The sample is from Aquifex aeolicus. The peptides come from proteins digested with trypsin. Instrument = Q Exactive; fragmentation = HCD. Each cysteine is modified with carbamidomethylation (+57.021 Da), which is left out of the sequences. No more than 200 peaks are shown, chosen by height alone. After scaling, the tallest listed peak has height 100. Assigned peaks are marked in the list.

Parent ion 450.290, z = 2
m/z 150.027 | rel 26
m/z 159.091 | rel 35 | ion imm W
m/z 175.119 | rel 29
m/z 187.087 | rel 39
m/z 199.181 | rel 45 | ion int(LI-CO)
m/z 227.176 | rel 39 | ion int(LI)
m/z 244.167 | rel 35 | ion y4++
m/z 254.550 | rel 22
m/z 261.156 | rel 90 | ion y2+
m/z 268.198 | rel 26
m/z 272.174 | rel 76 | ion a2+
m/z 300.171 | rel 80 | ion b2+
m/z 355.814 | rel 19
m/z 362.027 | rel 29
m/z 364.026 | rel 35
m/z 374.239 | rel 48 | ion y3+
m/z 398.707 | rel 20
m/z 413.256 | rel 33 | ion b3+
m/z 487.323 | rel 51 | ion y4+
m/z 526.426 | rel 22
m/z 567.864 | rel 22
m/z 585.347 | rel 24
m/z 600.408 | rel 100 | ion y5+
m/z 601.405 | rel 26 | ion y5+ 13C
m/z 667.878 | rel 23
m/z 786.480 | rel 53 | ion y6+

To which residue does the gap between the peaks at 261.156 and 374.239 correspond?
Subtraction gives 113.083, which matches the residue mass of leucine or isoleucine (L/I) (113.084).

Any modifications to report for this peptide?
No, none.

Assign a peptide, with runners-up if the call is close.
LWLIINK (prob. 99%)

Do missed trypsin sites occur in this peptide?
No missed sites.

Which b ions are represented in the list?
b2 and b3.

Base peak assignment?
What appears at m/z 600.408 is y5+, namely the last 5 residues (LIINK), charge 1+.